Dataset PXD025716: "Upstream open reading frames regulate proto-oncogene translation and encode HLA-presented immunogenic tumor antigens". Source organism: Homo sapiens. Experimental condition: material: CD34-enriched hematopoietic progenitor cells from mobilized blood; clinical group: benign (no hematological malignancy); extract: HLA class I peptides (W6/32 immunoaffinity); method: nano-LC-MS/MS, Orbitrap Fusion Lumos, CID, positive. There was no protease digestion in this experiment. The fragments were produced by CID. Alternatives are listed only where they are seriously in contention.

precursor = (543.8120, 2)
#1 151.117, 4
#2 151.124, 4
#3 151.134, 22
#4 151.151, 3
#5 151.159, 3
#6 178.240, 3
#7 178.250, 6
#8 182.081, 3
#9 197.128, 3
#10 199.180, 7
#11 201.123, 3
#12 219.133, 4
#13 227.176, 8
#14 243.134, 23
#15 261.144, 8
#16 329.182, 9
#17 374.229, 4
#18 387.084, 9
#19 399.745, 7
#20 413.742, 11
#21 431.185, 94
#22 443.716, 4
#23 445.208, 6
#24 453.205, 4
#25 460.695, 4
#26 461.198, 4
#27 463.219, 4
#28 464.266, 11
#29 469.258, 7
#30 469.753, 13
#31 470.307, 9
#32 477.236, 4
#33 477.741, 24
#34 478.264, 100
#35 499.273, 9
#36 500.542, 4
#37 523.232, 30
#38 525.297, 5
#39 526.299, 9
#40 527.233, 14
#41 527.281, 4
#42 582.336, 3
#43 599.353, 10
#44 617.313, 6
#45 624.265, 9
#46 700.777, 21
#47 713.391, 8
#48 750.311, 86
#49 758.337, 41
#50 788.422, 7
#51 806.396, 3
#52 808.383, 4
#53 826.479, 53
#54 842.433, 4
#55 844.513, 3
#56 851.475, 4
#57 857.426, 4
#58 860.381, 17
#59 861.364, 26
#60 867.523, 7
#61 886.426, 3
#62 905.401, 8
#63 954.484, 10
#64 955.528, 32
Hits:
  TRIVENIEL | 99%
Mods: none
Molecular formula: C47H83N13O16
Calculated monoisotopic mass: 1085.6081 Da
Neutral mass: 1085.609 Da
Labelled peaks:
mz,ion
261.144,y2
374.229,y3
617.313,y5
470.307,b4
599.353,b5
713.391,b6
826.479,b7
413.742,b7++
955.528,b8
478.264,b8++
243.134,y2-H2O
469.258,b8-H2O++
469.753,b8-NH3++